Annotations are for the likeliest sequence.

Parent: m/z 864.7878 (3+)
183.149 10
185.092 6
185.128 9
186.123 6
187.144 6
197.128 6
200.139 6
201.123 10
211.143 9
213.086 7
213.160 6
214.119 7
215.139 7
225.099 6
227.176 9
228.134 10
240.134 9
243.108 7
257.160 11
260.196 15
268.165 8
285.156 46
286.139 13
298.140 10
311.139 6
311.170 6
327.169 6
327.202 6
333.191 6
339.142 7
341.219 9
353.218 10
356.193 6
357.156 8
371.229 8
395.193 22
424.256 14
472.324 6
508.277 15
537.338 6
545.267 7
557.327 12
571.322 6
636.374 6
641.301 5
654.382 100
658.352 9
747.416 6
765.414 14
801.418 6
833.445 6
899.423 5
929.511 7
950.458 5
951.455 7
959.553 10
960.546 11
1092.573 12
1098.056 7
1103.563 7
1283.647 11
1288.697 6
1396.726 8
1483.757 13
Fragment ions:
257.160  a(3)
260.196  y(2)
285.156  b(3)
298.140  PAE internal
341.219  NLL internal
371.229  y(3)-H2O
395.193  PPAE internal
508.277  PPAEI internal
557.327  y(5)
636.374  y(6)-H2O
654.382  y(6)
765.414  y(7)-NH3
929.511  y(8)
1092.573  y(9)
1098.056  y(19)++
1288.697  y(11)-CH4SO
1483.757  b(14)-NH3
Peptide call: GNLLALTLGYSHM(ox)IYFQPPAEIK, probability 90%
PTMs: oxidation on M13
Formula: C121H186N28O33S
Precursor error: -1.6 ppm
Matched intensity: 47%
Bonds covered: 7 of 22
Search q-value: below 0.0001
Taxon: Chlorobaculum tepidum
Further peaks fit a co-eluting peptide: KVGVPILGLVENM(ox)SWYELPDGTR (3+, m/z 863.78): y(3) 333.191, y(5) 545.267, y(6) 658.352, y(8) 950.458

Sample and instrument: Source species: Chlorobaculum tepidum TLS. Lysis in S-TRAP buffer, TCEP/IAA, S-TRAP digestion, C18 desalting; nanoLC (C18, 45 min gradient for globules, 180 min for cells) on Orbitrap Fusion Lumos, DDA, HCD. Sample details: material: whole cell lysate; time: 20 hours post incubation. The enzyme used for digestion was trypsin. Fragmentation | HCD.